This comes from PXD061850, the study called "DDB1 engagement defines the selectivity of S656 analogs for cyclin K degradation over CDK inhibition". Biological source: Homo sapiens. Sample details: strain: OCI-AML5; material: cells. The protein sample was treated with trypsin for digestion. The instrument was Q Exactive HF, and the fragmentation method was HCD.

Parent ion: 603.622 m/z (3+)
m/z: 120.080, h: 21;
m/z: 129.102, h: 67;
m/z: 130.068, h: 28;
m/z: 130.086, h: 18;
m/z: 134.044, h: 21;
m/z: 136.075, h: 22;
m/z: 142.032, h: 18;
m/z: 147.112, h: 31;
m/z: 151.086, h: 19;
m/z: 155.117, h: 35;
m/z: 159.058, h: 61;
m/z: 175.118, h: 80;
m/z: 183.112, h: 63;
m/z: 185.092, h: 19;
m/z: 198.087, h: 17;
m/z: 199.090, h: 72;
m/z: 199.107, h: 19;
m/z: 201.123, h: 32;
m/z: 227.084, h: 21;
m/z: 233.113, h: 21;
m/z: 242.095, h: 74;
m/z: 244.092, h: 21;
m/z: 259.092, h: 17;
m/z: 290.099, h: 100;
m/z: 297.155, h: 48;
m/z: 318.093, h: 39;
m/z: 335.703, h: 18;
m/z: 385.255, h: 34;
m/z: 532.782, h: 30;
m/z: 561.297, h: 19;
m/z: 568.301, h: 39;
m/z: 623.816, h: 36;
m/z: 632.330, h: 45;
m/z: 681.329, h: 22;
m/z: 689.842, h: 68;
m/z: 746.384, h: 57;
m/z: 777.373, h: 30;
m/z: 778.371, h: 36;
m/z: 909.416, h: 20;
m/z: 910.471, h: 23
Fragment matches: a1+ = 159.058 | y1+ = 175.118 | int(DQ) = 244.092 | int(EE) = 259.092 | a2+ = 290.099 | b2+ = 318.093 | y5++ = 335.703 | y3+ = 385.255 | y8++ = 532.782 | y9++ = 568.301 | y10-NH3++ = 623.816 | y10++ = 632.330 | y11-NH3++ = 681.329 | y11++ = 689.842 | y12++ = 746.384 | y7-NH3+ = 910.471
Best candidate: [+26.0157]-C[+57.0215]MIDQAHQEERPIR
Probability correct: 85%
Matched intensity: 47%
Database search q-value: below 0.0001
Protein match: Eukaryotic translation initiation factor 3 subunit K (EIF3K, Q9UBQ5)
Organism: Homo sapiens